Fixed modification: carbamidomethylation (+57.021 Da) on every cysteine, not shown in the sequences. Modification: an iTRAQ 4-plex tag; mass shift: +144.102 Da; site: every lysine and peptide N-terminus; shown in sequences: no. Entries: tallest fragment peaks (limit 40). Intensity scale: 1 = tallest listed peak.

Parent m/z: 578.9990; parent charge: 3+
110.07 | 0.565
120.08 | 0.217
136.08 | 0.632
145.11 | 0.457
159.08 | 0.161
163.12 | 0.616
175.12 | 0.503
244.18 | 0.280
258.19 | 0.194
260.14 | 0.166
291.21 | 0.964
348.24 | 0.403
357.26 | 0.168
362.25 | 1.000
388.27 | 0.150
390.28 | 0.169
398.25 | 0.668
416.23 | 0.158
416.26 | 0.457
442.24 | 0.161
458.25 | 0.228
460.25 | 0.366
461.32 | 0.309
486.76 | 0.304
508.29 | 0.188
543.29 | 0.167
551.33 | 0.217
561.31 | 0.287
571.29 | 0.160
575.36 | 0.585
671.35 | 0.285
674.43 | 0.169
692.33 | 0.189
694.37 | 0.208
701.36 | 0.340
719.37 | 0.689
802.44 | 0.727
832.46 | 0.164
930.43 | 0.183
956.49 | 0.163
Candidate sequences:
1. DTVTTGLTGAVNVAK (prob. 0.99)
PTMs: only the fixed ones; Calculated monoisotopic mass: 1733.9767 Da; Matched intensity: 40%; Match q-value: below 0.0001; From protein: Perilipin-4 (Plin4, O88492); Taxon: Mus musculus; Observed mass: 1733.975 Da
Marked peaks: y1 (291.21) | y2 (362.25) | y3 (461.32) | y4 (575.36) | y5 (674.43) | b1 (260.14) | b3 (460.25) | b6 (719.37) | b7 (832.46) | b3-H2O (442.24) | b4-H2O (543.29) | b6-H2O (701.36) | tag ion (145.11)

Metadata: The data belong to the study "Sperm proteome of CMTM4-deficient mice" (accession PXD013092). Material from Mus musculus was analysed. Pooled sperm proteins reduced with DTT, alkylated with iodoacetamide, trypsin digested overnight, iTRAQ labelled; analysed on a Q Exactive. The sample: material: sperm; itraq mix: Cmtm4 knockout and wild type. Proteolysis was carried out with trypsin. Instrument = Q Exactive.